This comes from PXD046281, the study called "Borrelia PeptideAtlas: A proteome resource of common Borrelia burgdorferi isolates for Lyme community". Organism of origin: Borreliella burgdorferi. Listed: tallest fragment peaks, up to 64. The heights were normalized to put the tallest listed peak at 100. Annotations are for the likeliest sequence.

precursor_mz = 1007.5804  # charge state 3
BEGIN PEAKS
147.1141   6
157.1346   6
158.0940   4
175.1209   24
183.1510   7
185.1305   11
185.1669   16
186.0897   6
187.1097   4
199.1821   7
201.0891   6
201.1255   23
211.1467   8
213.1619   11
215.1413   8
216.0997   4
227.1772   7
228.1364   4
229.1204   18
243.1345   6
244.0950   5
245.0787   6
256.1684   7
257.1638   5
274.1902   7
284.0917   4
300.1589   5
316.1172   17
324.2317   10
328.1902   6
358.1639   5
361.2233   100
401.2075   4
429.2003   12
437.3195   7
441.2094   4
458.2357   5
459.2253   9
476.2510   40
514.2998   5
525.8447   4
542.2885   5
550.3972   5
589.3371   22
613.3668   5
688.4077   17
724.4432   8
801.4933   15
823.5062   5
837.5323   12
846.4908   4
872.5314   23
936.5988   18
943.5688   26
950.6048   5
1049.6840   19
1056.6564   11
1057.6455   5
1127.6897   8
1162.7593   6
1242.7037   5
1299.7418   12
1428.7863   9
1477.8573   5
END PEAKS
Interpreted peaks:
* 175.1209 = y1 +R
* 274.1902 = y2 +V
* 361.2233 = y3 +S
* 476.2510 = y4 +N[+0.9840]
* 589.3371 = y5 +L
* 688.4077 = y6 +V
* 801.4933 = y7 +L
* 872.5314 = y8 +A
* 943.5688 = y9 +A
* 1056.6564 = y10 +L
* 1127.6897 = y11 +A
* 1299.7418 = y13 +GD
* 1428.7863 = y14 +E
* 213.1619 = b2 +VL
* 823.5062 = b8
* 936.5988 = b9 +L
* 1049.6840 = b10 +I
* 1162.7593 = b11 +I
* 158.0940 = y1-NH3
* 257.1638 = y2-NH3
* 458.2357 = y4-H2O
* 459.2253 = y4-NH3
* 185.1669 = a2
* 157.1346 = int(IA-CO)
* 183.1510 = int(PL-CO)
* 185.1305 = int(IA)
* 187.1097 = int(SV)
* 199.1821 = int(LL-CO)
* 201.0891 = int(AE)
* 201.1255 = int(DI-CO)
* 211.1467 = int(PL)
* 215.1413 = int(IE-CO)
* 216.0997 = int(TN)
* 227.1772 = int(LL)
* 229.1204 = int(DI)
* 243.1345 = int(IE)
* 244.0950 = int(GDA)
* 245.0787 = int(ED)
* 256.1684 = int(ALA)
* 300.1589 = int(IEG)
* 316.1172 = int(AED)
* 324.2317 = int(PLL)
* 328.1902 = int(VLN[+0.9840])
* 358.1639 = int(EDI)
* 429.2003 = int(IAED)
* 437.3195 = int(PLLI)
* 550.3972 = int(PLLII)
* 1057.6455 = y10 isotope
Rank 1: VLGTNKPLLIIAEDIEGDALAALVLN[+0.9840]SVR as its M+2 isotope, 99%
PTMs: deamidation on N26; Elemental formula: C135H232N34O43; Monoisotopic mass: 3017.7013 Da; Matched intensity: 88%; Bond coverage: 18 of 28; Observed mass: 3019.719 Da (M+2 peak); Order not fixed by the main ion series: V1-L2, G3-L8, A12-I15, G17-D18